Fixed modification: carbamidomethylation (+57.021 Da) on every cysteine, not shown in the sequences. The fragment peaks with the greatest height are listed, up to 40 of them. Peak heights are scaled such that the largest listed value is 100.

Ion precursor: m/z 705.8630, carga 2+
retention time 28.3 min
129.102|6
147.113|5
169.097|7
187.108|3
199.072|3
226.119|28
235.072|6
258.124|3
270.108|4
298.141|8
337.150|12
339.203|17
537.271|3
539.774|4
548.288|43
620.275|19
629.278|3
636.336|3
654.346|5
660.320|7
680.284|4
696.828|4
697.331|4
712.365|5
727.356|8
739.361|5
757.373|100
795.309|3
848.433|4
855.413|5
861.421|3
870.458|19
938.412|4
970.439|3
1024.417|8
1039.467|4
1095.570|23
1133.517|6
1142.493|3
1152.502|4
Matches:
* VSEPQLPPEETGK | firm
Modified residues: none
Formula: C61H99N15O23
Explained intensity: 70%
Backbone bonds with an ion: 6 of 12
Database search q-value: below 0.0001
Protein: AHNAK nucleoprotein 2 (Ahnak2, A0A7N9VR94)
Residues: 3045-3057
Species: Mus musculus
Residues the ladder does not order: V1-S2, P4-Q5, P8-G12
Peak identities:
129.102|6 [y1-H2O]
147.113|5 [y1]
169.097|7 [b2-H2O]
187.108|3 [b2]
199.072|3 [?]
226.119|28 [internal-PQ]
235.072|6 [?]
258.124|3 [?]
270.108|4 [?]
298.141|8 [b3-H2O]
337.150|12 [?]
339.203|17 [internal-PQL]
537.271|3 [?]
539.774|4 [y10-NH3++]
548.288|43 [y10++]
620.275|19 [?]
629.278|3 [?]
636.336|3 [b6-H2O]
654.346|5 [b6]
660.320|7 [y6]
680.284|4 [?]
696.828|4 [?]
697.331|4 [?]
712.365|5 [?]
727.356|8 [?]
739.361|5 [y7-H2O]
757.373|100 [y7]
795.309|3 [?]
848.433|4 [?]
855.413|5 [?]
861.421|3 [?]
870.458|19 [y8]
938.412|4 [?]
970.439|3 [?]
1024.417|8 [?]
1039.467|4 [?]
1095.570|23 [y10]
1133.517|6 [?]
1142.493|3 [?]
1152.502|4 [?]

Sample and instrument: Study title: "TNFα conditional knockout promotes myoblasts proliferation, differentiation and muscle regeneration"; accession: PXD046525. Sample from Mus musculus. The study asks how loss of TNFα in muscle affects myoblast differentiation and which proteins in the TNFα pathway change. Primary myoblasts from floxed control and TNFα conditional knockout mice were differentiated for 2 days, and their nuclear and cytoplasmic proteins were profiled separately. Recorded for this sample: material: primary myoblasts; genotype: floxed control (Tnf flox); time: 2 days differentiation; extract: nuclear protein fraction. The proteins were cleaved with trypsin. Fragmentation: HCD; instrument: Orbitrap Exploris 480.